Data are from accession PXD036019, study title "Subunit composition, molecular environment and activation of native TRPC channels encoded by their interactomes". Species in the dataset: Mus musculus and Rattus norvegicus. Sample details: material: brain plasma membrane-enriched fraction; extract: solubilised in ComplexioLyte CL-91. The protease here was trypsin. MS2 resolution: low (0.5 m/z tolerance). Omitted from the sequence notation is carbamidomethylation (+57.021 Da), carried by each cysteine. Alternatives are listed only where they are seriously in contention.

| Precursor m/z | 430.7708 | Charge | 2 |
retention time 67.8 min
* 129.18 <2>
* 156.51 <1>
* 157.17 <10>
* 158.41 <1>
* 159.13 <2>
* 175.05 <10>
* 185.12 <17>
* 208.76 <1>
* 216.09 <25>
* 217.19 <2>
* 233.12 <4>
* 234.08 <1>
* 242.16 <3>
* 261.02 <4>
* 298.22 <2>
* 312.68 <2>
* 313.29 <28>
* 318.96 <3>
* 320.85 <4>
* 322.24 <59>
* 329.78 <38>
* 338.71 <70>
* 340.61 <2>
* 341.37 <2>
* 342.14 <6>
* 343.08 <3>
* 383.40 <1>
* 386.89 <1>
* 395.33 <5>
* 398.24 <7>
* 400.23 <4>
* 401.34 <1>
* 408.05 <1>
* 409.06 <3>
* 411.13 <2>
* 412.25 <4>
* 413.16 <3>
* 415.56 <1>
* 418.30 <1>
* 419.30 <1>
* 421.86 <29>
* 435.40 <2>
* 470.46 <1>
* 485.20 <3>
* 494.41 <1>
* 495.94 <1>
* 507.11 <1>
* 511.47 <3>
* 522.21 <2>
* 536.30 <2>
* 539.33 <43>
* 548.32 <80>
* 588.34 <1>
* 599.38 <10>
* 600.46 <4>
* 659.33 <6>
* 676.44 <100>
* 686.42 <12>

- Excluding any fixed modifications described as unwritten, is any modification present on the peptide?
  Nope.

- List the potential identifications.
  ALQLLFR
ID confidence: 99%

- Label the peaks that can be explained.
  157.17 -> a2; 175.05 -> y1; 185.12 -> b2; 313.29 -> b3; 322.24 -> y2; 338.71 -> y5++; 395.33 -> y6++; 398.24 -> a4; 421.86 -> precursor-H2O++; 539.33 -> b5; 548.32 -> y4; 659.33 -> y5-NH3; 676.44 -> y5; 686.42 -> b6